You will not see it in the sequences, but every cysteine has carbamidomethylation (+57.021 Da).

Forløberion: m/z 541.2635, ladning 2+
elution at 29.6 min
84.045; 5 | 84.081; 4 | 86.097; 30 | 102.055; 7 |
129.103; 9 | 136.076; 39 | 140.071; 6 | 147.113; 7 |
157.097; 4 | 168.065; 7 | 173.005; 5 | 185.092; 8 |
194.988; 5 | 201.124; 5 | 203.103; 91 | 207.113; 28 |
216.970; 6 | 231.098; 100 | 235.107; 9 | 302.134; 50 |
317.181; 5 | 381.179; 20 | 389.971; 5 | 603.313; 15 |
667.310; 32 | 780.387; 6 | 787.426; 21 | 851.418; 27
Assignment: TEALSQASM(ox)K
Confidence in the match: 0.99
Alternative assignments: nothing close
Modified residues: oxidation on M9 | Calculated mass: 1080.5121 Da | Backbone bonds with an ion: 5 of 9 | Measured neutral mass: 1080.512 Da | Order not shown by the fragments: T1-E2, S5-A7, S8-M9
Interpreted peaks: 84.045 immonium E-H2O | 84.081 immonium K-NH3 | 86.097 immonium L/I | 102.055 immonium E | 129.103 y(1)-H2O | 147.113 y(1) | 201.124 LS internal | 203.103 a(2) | 231.098 b(2) | 302.134 b(3) | 317.181 y(3)-CH4SO | 381.179 y(3) | 667.310 y(6) | 780.387 y(7) | 787.426 y(8)-CH4SO | 851.418 y(8)

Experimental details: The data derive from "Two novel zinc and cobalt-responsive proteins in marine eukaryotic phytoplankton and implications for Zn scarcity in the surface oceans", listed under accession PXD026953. Log-phase biomass pooled from duplicate cultures; SDS/HEPES lysis, DTT/iodoacetamide, magnetic bead (SP3-like) cleanup, overnight trypsin digestion; reverse-phase LC-MS/MS on a Q Exactive, technical triplicate injections, spectral counting. The protease here was trypsin. For these measurements the instrument was Q Exactive.